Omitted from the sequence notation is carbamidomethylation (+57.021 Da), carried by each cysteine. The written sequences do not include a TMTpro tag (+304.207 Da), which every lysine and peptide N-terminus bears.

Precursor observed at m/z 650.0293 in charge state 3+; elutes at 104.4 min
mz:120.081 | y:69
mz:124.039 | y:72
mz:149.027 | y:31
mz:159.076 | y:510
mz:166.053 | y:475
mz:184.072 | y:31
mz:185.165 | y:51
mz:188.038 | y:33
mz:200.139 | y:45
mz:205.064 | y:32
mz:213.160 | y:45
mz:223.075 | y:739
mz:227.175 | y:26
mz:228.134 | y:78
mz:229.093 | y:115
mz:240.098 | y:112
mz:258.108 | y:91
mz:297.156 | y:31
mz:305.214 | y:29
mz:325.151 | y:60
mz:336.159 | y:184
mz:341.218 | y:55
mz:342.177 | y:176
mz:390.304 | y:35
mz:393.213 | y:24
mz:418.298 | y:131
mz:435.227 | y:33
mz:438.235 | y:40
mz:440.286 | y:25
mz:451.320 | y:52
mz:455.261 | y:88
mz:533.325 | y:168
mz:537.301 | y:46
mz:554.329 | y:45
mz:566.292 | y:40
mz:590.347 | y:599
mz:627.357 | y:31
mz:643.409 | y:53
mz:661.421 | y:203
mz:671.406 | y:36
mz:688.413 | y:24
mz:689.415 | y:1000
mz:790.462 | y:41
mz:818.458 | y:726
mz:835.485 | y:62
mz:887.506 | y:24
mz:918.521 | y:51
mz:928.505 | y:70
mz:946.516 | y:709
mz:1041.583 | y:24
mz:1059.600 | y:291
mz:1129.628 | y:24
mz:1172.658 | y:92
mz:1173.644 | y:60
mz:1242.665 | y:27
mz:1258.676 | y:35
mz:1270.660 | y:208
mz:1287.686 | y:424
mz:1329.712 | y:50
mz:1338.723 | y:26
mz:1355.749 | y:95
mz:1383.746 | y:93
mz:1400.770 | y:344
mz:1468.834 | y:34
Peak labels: 166.053 (y1); 223.075 (y2); 336.159 (y3); 435.227 (y4); 418.298 (b1); 533.325 (b2); 590.347 (b3); 689.415 (b4); 818.458 (b5); 946.516 (b6); 1059.600 (b7); 1173.644 (b8); 1287.686 (b9); 1400.770 (b10); 159.076 (y2-CH4SO); 205.064 (y2-H2O); 671.406 (b4-H2O); 928.505 (b6-H2O); 1041.583 (b7-H2O); 1270.660 (b9-NH3); 1383.746 (b10-NH3); 390.304 (a1); 661.421 (a4); 790.462 (a5); 918.521 (a6); 185.165 (LV-CO internal); 200.139 (LN-CO internal); 213.160 (LV internal); 227.175 (IL internal); 228.134 (LN internal); 229.093 (NN internal); 240.098 (EQ-H2O internal); 258.108 (EQ internal); 341.218 (NIL internal); 342.177 (LNN internal); 440.286 (NILV internal); 455.261 (LNNI internal); 305.214 (whole tag)
Match: IDGVEQLNNILVIGM[+15.9949]
Assignment confidence: secure, 99%
Formula: C79[13C]7H147N19[15N]2O27S
Precursor mass error: -0.6 ppm
Matched intensity: 88%
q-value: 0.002
Precursor neutral mass: 1947.066 Da

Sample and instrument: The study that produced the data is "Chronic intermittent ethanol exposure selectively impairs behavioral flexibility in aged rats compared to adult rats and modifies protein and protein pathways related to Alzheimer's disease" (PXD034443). Sampled organism(s): Rattus norvegicus. Sample details: material: hippocampus; time: aged (70 weeks old at start); tmt mix: ethanol gavage and water gavage rats; fraction: 17. The proteins were cleaved with trypsin. Acquisition instrument: Q Exactive HF.